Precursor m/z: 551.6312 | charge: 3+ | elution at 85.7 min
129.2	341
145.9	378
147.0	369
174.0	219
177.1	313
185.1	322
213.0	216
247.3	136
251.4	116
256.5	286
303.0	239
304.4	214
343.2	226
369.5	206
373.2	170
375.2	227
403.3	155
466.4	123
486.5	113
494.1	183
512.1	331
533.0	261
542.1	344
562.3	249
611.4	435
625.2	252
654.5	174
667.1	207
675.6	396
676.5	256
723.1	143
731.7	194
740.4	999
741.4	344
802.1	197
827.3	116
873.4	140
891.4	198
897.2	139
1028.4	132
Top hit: [+42.0106]-MEEVDRILIHSLR (99%)
Elemental formula: C71H121N21O22S | Calculated mass: 1651.8716 Da | Bonds covered: 6 of 12
Fragment matches: 375.2 (y3) | 512.1 (y4) | 625.2 (y5) | 611.4 (y10 2+) | 675.6 (y11 2+) | 740.4 (y12 2+) | 174.0 (b1) | 303.0 (b2) | 1028.4 (b8) | 667.1 (y11-H2O 2+) | 145.9 (a1) | 562.3 (y9 2+ or b9-H2O 2+)

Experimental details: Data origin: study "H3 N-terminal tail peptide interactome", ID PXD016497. The sample was taken from Xenopus laevis. Sample conditions: material: egg extract; extract: biotinylated H3.3 N-terminal tail peptide pull-down, streptavidin beads. Protein cleavage by trypsin. Data were collected with HCD fragmentation on Orbitrap Fusion. Fragment m/z values are accurate only to about 0.5.